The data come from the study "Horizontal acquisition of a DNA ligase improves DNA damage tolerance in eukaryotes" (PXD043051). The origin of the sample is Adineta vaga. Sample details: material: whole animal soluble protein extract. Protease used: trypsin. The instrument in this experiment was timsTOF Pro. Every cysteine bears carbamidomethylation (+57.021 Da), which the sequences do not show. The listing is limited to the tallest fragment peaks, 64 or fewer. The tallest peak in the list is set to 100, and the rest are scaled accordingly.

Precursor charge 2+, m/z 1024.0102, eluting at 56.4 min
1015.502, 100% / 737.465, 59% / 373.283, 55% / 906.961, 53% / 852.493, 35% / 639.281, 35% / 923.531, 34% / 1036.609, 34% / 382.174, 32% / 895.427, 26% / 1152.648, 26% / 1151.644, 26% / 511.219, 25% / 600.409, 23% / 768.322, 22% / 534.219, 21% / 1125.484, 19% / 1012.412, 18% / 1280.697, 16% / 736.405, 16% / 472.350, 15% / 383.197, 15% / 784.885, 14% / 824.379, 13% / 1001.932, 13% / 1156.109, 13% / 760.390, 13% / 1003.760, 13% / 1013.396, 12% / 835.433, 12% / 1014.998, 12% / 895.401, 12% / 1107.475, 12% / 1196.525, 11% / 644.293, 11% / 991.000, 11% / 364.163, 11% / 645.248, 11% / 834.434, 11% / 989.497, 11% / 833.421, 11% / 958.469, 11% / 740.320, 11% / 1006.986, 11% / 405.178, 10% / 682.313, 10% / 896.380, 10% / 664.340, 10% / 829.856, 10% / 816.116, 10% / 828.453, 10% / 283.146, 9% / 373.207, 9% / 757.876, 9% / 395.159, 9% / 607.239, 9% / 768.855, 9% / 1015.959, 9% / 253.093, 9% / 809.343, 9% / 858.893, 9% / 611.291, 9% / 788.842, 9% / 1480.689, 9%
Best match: AYFEQEQDLADHQVLIK
Confidence: very strong, 99%
Other candidates: none in contention
Chemical formula: C92H139N23O30; Mass error: +0.0 ppm; Bonds covered: 13 of 16; Precursor neutral mass: 2046.006 Da; Order not shown by the fragments: A1-Y2, L15-K17
Matched peaks:
253.093: int. DH
364.163: b3-H2O
373.283: y3
382.174: b3
405.178: int. FEQ
472.350: y4
511.219: b4
534.219: int. FEQE
600.409: y5
639.281: b5
737.465: y6
760.390: y13-NH3^2+
768.322: b6
833.421: y14^2+
852.493: y7
896.380: b7
906.961: y15^2+
923.531: y8
1014.998: precursor-H2O^2+
1015.502: precursor-NH3^2+
1036.609: y9
1107.475: b9-NH3
1151.644: y10
1152.648: y10 isotope